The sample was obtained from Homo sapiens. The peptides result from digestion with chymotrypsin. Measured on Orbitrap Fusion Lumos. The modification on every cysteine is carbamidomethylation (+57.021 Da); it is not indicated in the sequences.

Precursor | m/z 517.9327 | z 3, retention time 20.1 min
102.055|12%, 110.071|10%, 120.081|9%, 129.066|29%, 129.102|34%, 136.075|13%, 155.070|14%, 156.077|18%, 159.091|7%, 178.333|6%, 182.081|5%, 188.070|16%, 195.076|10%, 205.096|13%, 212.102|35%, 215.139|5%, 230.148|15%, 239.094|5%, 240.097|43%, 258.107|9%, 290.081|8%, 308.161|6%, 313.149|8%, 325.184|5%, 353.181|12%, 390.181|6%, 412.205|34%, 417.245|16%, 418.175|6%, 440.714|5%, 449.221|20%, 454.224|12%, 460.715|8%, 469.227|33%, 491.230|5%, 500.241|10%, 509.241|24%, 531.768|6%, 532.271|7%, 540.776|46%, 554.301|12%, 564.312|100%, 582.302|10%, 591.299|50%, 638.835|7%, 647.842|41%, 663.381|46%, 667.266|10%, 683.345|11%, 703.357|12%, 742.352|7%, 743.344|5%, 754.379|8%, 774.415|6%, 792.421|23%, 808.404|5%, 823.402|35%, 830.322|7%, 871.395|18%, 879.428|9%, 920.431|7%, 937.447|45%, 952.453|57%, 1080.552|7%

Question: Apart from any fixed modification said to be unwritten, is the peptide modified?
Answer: No, there is none to report.

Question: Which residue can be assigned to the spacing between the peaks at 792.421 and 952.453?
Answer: The gap comes to 160.032. The residue that fits is cysteine (C) with carbamidomethylation, residue mass 160.031.

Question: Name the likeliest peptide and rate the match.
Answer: EQLTKCEVFREL (prob. 99%)

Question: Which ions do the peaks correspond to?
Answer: 417.245 is y3; 564.312 is y4; 663.381 is y5; 792.421 is y6; 952.453 is y7; 1080.552 is y8; 540.776 is y8++; 591.299 is y9++; 647.842 is y10++; 258.107 is b2; 774.415 is y6-H2O; 531.768 is y8-H2O++; 638.835 is y10-H2O++; 703.357 is y11-NH3++; 240.097 is b2-H2O; 353.181 is b3-H2O; 454.224 is b4-H2O; 742.352 is b6-H2O; 871.395 is b7-H2O; 102.055 is a1; 215.139 is int. LT; 230.148 is int. TK; 290.081 is int. CE; 390.181 is int. TKC; 418.175 is int. KCE; 120.081 is imm F; 532.271 is y8-H2O++ iso1

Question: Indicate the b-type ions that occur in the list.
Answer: b2.

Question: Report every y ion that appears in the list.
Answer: y3, y4, y5, y6, y7, y8, y9 and y10.

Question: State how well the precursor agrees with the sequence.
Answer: Calculated m/z 517.9327 implies an error of 0.0 ppm.